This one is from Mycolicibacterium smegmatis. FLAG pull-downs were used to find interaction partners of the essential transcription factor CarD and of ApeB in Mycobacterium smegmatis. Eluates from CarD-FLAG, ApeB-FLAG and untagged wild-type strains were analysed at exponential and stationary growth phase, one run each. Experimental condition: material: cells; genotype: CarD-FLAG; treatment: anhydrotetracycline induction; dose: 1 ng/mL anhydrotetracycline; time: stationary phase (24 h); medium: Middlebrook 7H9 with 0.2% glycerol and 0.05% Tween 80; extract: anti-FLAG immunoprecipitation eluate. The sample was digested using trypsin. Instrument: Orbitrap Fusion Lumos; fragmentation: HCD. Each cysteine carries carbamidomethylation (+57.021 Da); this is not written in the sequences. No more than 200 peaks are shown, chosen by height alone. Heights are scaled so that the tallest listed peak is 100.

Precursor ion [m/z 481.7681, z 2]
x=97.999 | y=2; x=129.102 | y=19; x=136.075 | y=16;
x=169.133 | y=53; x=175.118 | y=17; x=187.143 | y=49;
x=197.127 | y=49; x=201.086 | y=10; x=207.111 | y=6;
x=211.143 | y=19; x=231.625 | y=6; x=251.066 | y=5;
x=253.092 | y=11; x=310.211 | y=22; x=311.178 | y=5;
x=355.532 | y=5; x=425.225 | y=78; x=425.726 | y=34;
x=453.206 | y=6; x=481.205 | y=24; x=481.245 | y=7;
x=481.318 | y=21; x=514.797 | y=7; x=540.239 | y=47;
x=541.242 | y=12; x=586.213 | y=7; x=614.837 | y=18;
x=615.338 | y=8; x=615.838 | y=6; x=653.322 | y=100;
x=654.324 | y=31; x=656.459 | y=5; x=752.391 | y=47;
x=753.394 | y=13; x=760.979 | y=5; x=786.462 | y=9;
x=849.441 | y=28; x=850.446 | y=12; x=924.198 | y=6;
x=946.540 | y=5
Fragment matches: 136.075 = imm(Y) | 169.133 = int PV-CO | 175.118 = y1 | 197.127 = int PV | 211.143 = b2 | 310.211 = b3 | 425.225 = y7(2+) | 425.726 = y7(2+)+i | 453.206 = y3 | 540.239 = y4 | 541.242 = y4+i | 653.322 = y5 | 654.324 = y5+i | 752.391 = y6 | 753.394 = y6+i | 849.441 = y7 | 850.446 = y7+i
Proposed sequence: IPVISYDR
Estimated confidence: almost certain
Not ruled out: none found
PTMs: none
Formula: C44H71N11O13
Calculated mass: 961.5233 Da
Mass error: -1.7 ppm
Intensity explained: 71%
Backbone bonds with an ion: 6 of 7
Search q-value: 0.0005
Protein: ABC transporter (MSMEG_1704, A0QT42)
Location: 120-127
Taxon: Mycolicibacterium smegmatis
Observed mass: 961.522 Da